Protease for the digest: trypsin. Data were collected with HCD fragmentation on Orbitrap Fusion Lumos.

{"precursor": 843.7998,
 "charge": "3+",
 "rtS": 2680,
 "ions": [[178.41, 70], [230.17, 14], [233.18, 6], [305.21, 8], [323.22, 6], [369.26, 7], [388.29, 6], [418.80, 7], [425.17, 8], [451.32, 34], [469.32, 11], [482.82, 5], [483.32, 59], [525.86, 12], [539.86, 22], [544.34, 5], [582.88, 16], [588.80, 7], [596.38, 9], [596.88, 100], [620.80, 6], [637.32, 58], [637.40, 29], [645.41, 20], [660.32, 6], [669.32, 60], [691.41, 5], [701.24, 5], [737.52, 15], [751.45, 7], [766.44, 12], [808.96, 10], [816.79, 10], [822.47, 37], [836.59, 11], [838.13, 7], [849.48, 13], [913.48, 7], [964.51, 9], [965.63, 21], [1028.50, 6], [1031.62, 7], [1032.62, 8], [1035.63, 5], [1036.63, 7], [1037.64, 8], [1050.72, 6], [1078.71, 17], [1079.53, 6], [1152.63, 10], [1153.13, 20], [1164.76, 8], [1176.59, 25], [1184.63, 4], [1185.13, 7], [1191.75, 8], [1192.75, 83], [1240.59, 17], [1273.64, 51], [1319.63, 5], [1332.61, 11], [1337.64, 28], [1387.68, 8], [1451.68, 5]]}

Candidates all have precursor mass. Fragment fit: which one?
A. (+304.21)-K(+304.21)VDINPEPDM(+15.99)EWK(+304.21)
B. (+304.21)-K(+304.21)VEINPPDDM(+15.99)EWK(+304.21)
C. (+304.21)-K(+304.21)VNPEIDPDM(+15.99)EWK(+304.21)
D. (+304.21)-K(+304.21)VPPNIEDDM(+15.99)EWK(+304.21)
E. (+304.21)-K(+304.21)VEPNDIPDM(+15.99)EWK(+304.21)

Option B, (+304.21)-K(+304.21)VEINPPDDM(+15.99)EWK(+304.21).

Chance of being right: 0.99
Fragment annotation: 451.32 = y1 | 637.40 = y2 | 766.44 = y3 | 913.48 = y4 | 1028.50 = y5 | 1240.59 = y7 | 620.80 = y7^2+ | 1337.64 = y8 | 669.32 = y8^2+ | 1451.68 = y9 | 737.52 = b1 | 369.26 = b1^2+ | 836.59 = b2 | 418.80 = b2^2+ | 965.63 = b3 | 483.32 = b3^2+ | 1078.71 = b4 | 539.86 = b4^2+ | 1192.75 = b5 | 596.88 = b5^2+ | 645.41 = b6^2+ | 751.45 = b8^2+ | 808.96 = b9^2+ | 849.48 = y4-64 | 964.51 = y5-64 | 1079.53 = y6-64 | 1176.59 = y7-64 | 588.80 = y7-64^2+ | 1273.64 = y8-64 | 1319.63 = y8-18 | 637.32 = y8-64^2+ | 660.32 = y8-18^2+ | 1387.68 = y9-64 | 1050.72 = a4 | 1164.76 = a5 | 822.47 = precursor-64^3+ | 838.13 = precursor-17^3+ | 425.17 = internal-PPDD | 701.24 = internal-PPDDM(+15.99)E | 305.21 = whole tag